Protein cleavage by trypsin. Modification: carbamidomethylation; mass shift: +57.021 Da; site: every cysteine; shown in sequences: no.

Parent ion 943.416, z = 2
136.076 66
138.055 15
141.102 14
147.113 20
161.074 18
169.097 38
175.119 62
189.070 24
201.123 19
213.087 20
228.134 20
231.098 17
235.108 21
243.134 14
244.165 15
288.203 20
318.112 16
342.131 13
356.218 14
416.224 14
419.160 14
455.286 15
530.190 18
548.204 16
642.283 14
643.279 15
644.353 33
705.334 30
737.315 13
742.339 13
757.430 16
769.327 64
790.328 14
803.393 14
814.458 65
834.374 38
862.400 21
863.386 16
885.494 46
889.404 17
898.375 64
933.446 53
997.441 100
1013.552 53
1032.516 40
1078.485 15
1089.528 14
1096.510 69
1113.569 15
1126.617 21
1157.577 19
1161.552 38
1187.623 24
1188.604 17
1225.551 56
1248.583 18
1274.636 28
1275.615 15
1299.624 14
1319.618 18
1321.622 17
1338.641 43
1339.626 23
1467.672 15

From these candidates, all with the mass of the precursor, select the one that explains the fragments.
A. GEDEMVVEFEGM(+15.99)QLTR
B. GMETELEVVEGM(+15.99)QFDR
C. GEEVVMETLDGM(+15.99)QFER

Best fit: B
Matched ions (b and y): 1 for A, 14 for B and 2 for C.

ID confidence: 99%
Peak identities:
161.074 → a2
175.119 → y1
189.070 → b2
318.112 → b3
419.160 → b4
530.190 → b5-H2O
548.204 → b5
643.279 → b6-H2O
705.334 → y6-CH4SO
769.327 → y6
790.328 → b7
834.374 → y7-CH4SO
889.404 → b8
898.375 → y7
933.446 → y8-CH4SO
997.441 → y8
1032.516 → y9-CH4SO
1078.485 → y9-H2O
1096.510 → y9
1161.552 → y10-CH4SO
1225.551 → y10
1274.636 → y11-CH4SO
1321.622 → y11-NH3
1338.641 → y11
1467.672 → y12